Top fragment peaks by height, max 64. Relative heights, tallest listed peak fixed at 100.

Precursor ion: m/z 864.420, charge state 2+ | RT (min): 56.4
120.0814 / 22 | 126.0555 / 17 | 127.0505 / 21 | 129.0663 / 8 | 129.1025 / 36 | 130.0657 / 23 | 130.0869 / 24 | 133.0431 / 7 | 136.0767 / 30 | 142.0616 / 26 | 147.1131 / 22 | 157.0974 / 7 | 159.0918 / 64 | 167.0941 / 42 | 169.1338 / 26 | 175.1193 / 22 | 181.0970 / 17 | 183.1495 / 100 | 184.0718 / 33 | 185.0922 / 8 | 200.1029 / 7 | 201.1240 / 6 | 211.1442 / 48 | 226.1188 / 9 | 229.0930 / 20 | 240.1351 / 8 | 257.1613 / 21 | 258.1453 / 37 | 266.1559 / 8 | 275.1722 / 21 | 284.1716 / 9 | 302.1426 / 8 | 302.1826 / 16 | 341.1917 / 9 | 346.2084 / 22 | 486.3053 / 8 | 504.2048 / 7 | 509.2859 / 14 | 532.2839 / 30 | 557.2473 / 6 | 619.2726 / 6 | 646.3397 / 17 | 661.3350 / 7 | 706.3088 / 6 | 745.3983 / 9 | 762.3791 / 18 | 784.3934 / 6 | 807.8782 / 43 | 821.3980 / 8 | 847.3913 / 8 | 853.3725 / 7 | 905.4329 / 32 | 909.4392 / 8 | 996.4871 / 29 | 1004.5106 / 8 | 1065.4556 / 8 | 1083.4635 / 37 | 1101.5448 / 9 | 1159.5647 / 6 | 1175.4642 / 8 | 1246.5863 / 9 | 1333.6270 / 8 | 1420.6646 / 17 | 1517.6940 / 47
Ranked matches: {"IPPSSSYSFTEWAQK": "very strong, 99%"}
Formula: C80H114N18O25
Monoisotopic mass: 1726.8203 Da
Bond coverage: 14 of 14
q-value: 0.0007
Order taken from the database: none
Annotated peaks:
- y1, 147.1131
- y2, 275.1722
- y3, 346.2084
- y4, 532.2839
- y5, 661.3350
- y6, 762.3791
- y7, 909.4392
- y8, 996.4871
- y9, 1159.5647
- y10, 1246.5863
- y11, 1333.6270
- y12, 1420.6646
- y13, 1517.6940
- y14(2+), 807.8782
- b2, 211.1442
- y1-H2O, 129.1025
- y1-NH3, 130.0869
- y2-H2O, 257.1613
- y2-NH3, 258.1453
- a2, 183.1495
- internal-PS-CO, 157.0974
- internal-PS, 185.0922
- internal-AQ, 200.1029
- internal-PPSSSY, 619.2726
- imm. F, 120.0814
- imm. Y, 136.0767
- imm. W, 159.0918

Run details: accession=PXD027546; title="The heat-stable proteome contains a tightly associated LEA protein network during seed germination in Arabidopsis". The sample analysed here came from Arabidopsis thaliana. Recorded for this sample: strain: Col-0; genotype: wild type; extract: heat-stable protein fraction. For digestion, trypsin was used. Tandem mass spectra were obtained on Q Exactive HF by means of HCD fragmentation.